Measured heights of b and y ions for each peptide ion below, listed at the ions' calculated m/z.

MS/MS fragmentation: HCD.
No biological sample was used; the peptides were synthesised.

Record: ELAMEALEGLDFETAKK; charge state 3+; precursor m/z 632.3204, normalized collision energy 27
1. 147.113: 11 y1
2. 243.134: 19 b2
3. 275.208: 3 y2
4. 314.171: 12 b3
5. 362.205: 3 y6 2+
6. 447.293: 4 y4
7. 504.772: 10 y9 2+
8. 569.293: 18 y10 2+
9. 625.835: 35 y11 2+
10. 661.354: 71 y12 2+
11. 723.404: 11 y6
12. 725.875: 100 y13 2+
13. 791.395: 70 y14 2+
14. 826.914: 78 y15 2+
15. 838.430: 20 y7
16. 883.456: 9 y16 2+
17. 951.515: 6 y8
18. 1008.536: 27 y9
19. 1137.579: 14 y10
20. 1250.663: 5 y11
21. 1321.700: 5 y12

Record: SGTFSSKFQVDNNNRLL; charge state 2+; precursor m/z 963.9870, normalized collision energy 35
1. 246.108: 36 b3
2. 393.177: 6 b4
3. 401.287: 4 y3
4. 480.209: 5 b5
5. 515.330: 6 y4
6. 629.373: 7 y5
7. 680.870: 8 y11 2+
8. 724.386: 5 y12 2+
9. 743.416: 72 y6
10. 767.902: 5 y13 2+
11. 841.436: 6 y14 2+
12. 842.404: 18 b8
13. 858.443: 42 y7
14. 957.511: 34 y8
15. 970.463: 6 b9
16. 1069.531: 8 b10
17. 1085.570: 47 y9
18. 1232.638: 100 y10
19. 1360.733: 24 y11
20. 1447.765: 26 y12
21. 1534.797: 22 y13

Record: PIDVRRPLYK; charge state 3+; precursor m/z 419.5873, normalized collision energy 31
1. 147.113: 16 y1
2. 211.144: 8 b2
3. 310.176: 3 y2
4. 326.171: 25 b3
5. 369.224: 4 b6 2+
6. 466.295: 100 y7 2+
7. 474.293: 7 b8 2+
8. 523.809: 45 y8 2+
9. 555.825: 11 b9 2+
10. 580.351: 65 y9 2+

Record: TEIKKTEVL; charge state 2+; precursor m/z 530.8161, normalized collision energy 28
1. 132.102: 12 y1
2. 231.098: 100 b2
3. 231.170: 18 y2
4. 344.182: 9 b3
5. 351.213: 1 b6 2+
6. 359.229: 1 y6 2+
7. 360.213: 1 y3
8. 415.771: 41 y7 2+
9. 461.261: 1 y4
10. 465.269: 51 b8 2+
11. 472.277: 2 b4
12. 480.292: 8 y8 2+
13. 589.356: 14 y5
14. 600.372: 9 b5
15. 701.419: 3 b6
16. 717.451: 24 y6
17. 830.535: 31 y7
18. 929.530: 7 b8
19. 959.577: 1 y8

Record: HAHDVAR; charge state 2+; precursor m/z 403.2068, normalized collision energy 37
1. 175.119: 80 y1
2. 209.103: 100 b2
3. 231.098: 2 b4 2+
4. 246.156: 11 y2
5. 299.159: 26 y5 2+
6. 334.677: 2 y6 2+
7. 345.224: 77 y3
8. 460.251: 50 y4
9. 461.189: 6 b4
10. 597.310: 58 y5
11. 668.347: 50 y6

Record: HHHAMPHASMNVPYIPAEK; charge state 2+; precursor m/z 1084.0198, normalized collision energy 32
1. 275.125: 35 b2
2. 276.155: 12 y2
3. 347.193: 10 y3
4. 412.184: 4 b3
5. 444.245: 100 y4
6. 483.221: 7 b4
7. 557.329: 8 y5
8. 614.262: 18 b5
9. 626.267: 16 b11 2+
10. 675.801: 25 b12 2+
11. 724.327: 7 b13 2+
12. 805.859: 11 b14 2+
13. 817.445: 20 y7
14. 848.373: 6 b7
15. 862.401: 4 b15 2+
16. 919.410: 4 b8
17. 1015.490: 4 y18 2+
18. 1251.526: 7 b11
19. 1350.594: 18 b12
20. 1553.778: 9 y14
21. 1610.710: 8 b14
22. 1723.794: 11 b15
23. 1755.856: 4 y16

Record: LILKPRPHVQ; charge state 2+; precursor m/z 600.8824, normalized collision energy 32
1. 227.175: 36 b2
2. 431.256: 15 y7 2+
3. 478.314: 13 b8 2+
4. 487.798: 14 y8 2+
5. 733.410: 100 y6
6. 861.505: 11 y7
7. 974.589: 41 y8